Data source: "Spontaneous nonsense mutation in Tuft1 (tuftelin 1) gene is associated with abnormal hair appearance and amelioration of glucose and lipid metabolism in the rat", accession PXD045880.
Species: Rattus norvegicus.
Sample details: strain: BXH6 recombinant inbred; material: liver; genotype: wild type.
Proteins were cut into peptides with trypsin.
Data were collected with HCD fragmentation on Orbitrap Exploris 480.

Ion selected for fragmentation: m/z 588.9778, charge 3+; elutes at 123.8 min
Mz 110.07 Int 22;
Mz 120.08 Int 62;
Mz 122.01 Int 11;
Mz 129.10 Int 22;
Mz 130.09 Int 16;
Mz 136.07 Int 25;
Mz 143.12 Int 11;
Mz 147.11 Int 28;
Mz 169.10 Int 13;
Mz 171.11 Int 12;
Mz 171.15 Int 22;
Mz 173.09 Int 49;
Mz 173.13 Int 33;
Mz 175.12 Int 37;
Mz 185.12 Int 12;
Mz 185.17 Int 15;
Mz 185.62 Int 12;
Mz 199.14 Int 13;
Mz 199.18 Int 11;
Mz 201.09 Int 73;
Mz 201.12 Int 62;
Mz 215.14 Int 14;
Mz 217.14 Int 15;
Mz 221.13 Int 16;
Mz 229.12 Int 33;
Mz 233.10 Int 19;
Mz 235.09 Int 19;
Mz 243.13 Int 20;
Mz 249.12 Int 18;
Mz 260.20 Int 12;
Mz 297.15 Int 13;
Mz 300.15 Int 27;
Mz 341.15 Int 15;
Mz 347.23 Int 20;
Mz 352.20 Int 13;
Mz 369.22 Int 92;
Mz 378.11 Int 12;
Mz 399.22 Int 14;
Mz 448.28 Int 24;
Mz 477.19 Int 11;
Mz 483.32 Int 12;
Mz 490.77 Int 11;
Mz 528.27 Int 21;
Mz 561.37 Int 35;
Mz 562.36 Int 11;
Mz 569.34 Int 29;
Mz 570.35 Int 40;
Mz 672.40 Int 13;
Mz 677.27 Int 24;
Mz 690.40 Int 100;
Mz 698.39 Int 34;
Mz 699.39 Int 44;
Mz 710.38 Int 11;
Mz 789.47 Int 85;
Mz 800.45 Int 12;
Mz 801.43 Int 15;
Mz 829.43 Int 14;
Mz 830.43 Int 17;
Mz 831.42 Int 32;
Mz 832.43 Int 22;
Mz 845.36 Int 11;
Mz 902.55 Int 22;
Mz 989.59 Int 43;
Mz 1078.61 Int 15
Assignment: AEVVEC[Methylthio]VSLVELTSLK (99%)
Modifications: methylthio (MMTS) blocking on C6
Intensity explained: 40%
Backbone bonds with an ion: 14 of 15
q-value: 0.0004
Peak annotations:
  690.40 y6+
  789.47 y7+
  201.09 b2+
  173.09 a2+
  989.59 y9+
  561.37 y5+
  147.11 y1+
  300.15 b3+
  448.28 y4+
  677.27 b6+
  129.10 y1-H2O+
  902.55 y8+
  528.27 b5+
  347.23 y3+
  130.09 y1-NH3+
  399.22 b4+
  672.40 y6-H2O+
  378.11 internal-VEC[Methylthio]
  260.20 y2+
  477.19 internal-VVEC[Methylthio]
  845.36 b8-H2O+